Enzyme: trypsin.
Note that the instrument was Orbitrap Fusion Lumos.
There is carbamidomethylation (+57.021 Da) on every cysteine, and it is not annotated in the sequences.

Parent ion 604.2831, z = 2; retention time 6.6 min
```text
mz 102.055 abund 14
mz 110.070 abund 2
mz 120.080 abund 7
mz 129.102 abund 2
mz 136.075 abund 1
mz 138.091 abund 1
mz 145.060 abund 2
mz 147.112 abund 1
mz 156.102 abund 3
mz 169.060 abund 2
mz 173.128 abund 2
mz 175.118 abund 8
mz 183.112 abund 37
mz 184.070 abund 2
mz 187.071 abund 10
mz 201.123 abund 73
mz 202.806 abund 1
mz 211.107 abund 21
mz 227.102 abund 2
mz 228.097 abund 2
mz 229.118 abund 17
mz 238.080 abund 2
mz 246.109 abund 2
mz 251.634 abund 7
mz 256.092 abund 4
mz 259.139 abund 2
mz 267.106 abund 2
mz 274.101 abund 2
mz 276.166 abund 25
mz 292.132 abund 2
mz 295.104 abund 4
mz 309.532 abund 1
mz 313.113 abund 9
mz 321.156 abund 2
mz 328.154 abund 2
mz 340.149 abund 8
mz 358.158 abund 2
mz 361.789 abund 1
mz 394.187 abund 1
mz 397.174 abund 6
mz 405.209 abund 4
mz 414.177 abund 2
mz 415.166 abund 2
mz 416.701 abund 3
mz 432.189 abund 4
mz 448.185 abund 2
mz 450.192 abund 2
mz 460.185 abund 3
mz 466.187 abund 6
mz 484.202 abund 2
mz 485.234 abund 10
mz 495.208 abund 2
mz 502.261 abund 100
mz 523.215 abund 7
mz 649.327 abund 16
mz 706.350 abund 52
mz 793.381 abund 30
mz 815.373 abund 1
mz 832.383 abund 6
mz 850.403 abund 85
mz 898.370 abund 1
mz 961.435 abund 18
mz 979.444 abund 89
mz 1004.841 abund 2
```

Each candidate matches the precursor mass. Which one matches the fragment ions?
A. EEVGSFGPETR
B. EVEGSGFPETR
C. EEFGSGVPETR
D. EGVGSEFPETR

Answer: B

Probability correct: 99%
Explained peaks:
175.118  y(1)
276.166  y(2)
405.209  y(3)
502.261  y(4)
649.327  y(5)
706.350  y(6)
793.381  y(7)
850.403  y(8)
979.444  y(9)
229.118  b(2)
358.158  b(3)
259.139  y(2)-NH3
485.234  y(4)-NH3
416.701  y(8)-H2O^2
961.435  y(9)-H2O
211.107  b(2)-H2O
340.149  b(3)-H2O
397.174  b(4)-H2O
484.202  b(5)-H2O
102.055  a(1)
201.123  a(2)
145.060  internal-GS
169.060  internal-EG-H2O
187.071  internal-EG
227.102  internal-PE
256.092  internal-EGS-H2O
274.101  internal-EGS
120.080  immonium F